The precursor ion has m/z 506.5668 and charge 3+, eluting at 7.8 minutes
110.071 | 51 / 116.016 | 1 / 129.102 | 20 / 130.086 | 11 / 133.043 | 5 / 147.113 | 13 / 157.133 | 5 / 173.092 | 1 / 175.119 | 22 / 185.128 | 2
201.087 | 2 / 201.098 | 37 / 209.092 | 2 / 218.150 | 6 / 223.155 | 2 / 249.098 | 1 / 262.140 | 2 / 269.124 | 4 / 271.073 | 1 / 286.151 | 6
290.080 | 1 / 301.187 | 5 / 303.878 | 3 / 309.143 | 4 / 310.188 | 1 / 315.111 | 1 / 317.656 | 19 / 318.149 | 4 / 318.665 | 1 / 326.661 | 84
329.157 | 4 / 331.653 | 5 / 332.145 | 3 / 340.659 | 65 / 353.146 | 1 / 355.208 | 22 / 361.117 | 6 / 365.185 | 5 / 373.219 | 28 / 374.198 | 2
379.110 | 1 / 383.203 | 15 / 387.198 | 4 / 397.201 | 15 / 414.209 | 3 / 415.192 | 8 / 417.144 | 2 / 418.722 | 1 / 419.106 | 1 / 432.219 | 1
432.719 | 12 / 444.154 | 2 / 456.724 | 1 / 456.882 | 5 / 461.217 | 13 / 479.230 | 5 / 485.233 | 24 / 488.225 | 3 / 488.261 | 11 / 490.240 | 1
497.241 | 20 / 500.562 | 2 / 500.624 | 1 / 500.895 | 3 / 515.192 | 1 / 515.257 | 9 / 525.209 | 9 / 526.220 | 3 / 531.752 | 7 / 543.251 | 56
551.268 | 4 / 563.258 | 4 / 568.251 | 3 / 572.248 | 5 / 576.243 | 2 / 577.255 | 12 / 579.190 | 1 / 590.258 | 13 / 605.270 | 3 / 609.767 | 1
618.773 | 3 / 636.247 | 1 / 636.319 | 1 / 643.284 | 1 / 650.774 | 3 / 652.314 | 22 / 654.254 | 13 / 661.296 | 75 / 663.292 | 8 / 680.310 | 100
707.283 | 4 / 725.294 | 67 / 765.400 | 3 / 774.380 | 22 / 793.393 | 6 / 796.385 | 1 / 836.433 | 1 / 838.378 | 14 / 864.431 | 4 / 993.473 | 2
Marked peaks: 147.113: y1 +K, 218.150: y2 +A, 365.185: y3 +M(+15.99), 654.254: y5 +EC(+57.02), 725.294: y6 +A, 838.378: y7 +I, 488.225: y8²⁺ +H, 286.151: b2 +ER, 415.192: b3 +E, 543.251: b4 +Q, 680.310: b5 +H, 340.659: b5²⁺, 793.393: b6 +I, 397.201: b6²⁺, 864.431: b7 +A, 432.719: b7²⁺, 993.473: b8 +E, 497.241: b8²⁺, 577.255: b9²⁺ +C(+57.02), 650.774: b10²⁺ +M(+15.99), 129.102: y1-H2O, 130.086: y1-NH3, 301.187: y3-CH4SO, 461.217: y4-CH4SO, 590.258: y5-CH4SO, 636.247: y5-H2O, 661.296: y6-CH4SO, 707.283: y6-H2O, 774.380: y7-CH4SO, 269.124: b2-NH3, 526.220: b4-NH3, 331.653: b5-H2O²⁺, 332.145: b5-NH3²⁺, 568.251: b9-H2O²⁺, 387.198: a3, 515.257: a4, 652.314: a5, 765.400: a6, 836.433: a7, 485.233: precursor-CH4SO³⁺, 500.562: precursor-H2O³⁺, 500.895: precursor-NH3³⁺, 157.133: internal-IA-CO, 173.092: internal-AE-CO, 185.128: internal-IA, 201.087: internal-AE, 290.080: internal-EC(+57.02), 361.117: internal-AEC(+57.02), 379.110: internal-C(+57.02)M(+15.99)A, 414.209: internal-REQ, 551.268: internal-REQH, 110.071: imm. H, 133.043: imm. C(cam)
Assignment: EREQHIAEC(+57.02)M(+15.99)AK [98%]
Backbone bonds with an ion: 10 of 11 | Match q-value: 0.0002 | Protein: Large ribosomal subunit protein mL64 (GADD45GIP1, Q8TAE8) | Order taken from the database: E1-R2

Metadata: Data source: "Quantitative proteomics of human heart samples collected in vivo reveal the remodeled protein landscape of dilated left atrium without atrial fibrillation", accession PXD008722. Material from Homo sapiens was analysed. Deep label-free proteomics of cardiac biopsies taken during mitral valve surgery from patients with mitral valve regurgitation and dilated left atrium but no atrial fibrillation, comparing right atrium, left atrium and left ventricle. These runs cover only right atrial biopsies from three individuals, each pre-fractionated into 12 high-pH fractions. Sample details: material: right atrium biopsy; clinical group: mitral valve regurgitation; fraction: 1. The proteins had been digested by trypsin. Run on Q Exactive, fragmented with HCD.